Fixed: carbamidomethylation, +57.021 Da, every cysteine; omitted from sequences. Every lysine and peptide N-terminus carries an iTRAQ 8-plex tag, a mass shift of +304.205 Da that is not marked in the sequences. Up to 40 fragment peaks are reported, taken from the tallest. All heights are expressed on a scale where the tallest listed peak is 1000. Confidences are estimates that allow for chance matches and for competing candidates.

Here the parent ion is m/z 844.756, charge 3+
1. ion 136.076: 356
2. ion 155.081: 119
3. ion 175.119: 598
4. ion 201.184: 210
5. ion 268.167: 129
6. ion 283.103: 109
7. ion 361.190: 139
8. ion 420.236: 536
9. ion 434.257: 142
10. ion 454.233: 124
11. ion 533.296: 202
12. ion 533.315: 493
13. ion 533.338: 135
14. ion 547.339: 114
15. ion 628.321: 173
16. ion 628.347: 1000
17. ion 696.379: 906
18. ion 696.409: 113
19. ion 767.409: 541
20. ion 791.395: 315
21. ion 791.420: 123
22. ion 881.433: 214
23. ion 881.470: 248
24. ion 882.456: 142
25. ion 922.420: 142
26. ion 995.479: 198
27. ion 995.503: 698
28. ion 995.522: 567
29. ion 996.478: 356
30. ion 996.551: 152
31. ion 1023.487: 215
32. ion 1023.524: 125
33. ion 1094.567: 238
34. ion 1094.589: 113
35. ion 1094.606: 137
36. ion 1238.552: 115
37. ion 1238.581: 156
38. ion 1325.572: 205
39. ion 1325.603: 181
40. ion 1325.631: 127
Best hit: DLYANNVLSGGTTMYPGIADR
Probability: 0.99
Molecular formula: C103[13C]7H174N29[15N]O36S | Calculated mass: 2531.2633 Da | Cleavages seen: 14 of 20 | Precursor neutral mass: 2531.246 Da
Interpreted peaks: 136.076 imm. Y, 155.081 internal-PG, 175.119 y_1, 361.190 y_3, 420.236 b_1, 533.315 b_2, 628.347 y_6, 696.379 b_3, 767.409 b_4, 791.395 y_7, 881.470 b_5, 995.503 b_6, 1023.487 y_9, 1094.589 b_7, 1238.581 y_12, 1325.603 y_13

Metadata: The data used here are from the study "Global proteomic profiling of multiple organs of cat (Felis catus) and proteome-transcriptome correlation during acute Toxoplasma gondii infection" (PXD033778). Source organism: Felis catus. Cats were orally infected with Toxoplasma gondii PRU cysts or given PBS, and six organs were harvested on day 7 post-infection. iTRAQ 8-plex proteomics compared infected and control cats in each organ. The sample: time: 7 days post-infection. Proteins were subjected to digestion with trypsin. Note that the instrument was TripleTOF 5600.